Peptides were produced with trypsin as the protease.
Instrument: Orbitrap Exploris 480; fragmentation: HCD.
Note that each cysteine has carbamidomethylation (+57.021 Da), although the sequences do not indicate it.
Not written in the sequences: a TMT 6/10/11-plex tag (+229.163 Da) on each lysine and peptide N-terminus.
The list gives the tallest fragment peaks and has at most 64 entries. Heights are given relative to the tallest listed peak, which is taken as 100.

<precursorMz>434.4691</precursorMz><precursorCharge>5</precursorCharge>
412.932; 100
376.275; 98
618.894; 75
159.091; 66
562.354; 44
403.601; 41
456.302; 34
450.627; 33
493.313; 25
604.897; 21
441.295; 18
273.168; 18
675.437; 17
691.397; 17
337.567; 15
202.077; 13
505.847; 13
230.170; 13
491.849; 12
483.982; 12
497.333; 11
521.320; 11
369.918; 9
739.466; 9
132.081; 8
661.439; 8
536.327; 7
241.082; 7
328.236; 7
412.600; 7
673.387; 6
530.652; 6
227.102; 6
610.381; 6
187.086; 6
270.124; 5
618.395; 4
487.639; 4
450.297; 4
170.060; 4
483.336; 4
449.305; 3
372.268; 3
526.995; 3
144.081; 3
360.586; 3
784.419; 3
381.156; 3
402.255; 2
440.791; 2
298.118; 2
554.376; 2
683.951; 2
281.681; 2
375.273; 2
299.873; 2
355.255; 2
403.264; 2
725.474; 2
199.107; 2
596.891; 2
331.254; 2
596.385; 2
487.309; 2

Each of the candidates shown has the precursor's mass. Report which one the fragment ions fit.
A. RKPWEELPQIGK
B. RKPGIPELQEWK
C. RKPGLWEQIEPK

B: RKPGIPELQEWK. Matched fragment ions of the b and y series: 2 for A, 18 for B and 6 for C.

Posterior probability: 99%
Explained peaks: 159.091 [immonium W], 199.107 [internal-PE-CO], 227.102 [internal-PE], 230.170 [tag ion], 273.168 [y(2)-NH3²⁺], 281.681 [y(2)²⁺], 299.873 [b(4)³⁺], 337.567 [b(5)³⁺], 369.918 [b(6)³⁺], 372.268 [b(2)²⁺], 376.275 [y(1)], 412.932 [b(7)³⁺], 440.791 [b(4)-NH3²⁺], 449.305 [b(4)²⁺], 450.627 [b(8)³⁺], 493.313 [b(9)³⁺], 497.333 [b(5)-NH3²⁺], 505.847 [b(5)²⁺], 536.327 [b(10)³⁺], 554.376 [b(6)²⁺], 562.354 [y(2)], 610.381 [b(7)-NH3²⁺], 618.894 [b(7)²⁺], 673.387 [y(3)-H2O], 675.437 [b(8)²⁺], 691.397 [y(3)], 739.466 [b(9)²⁺]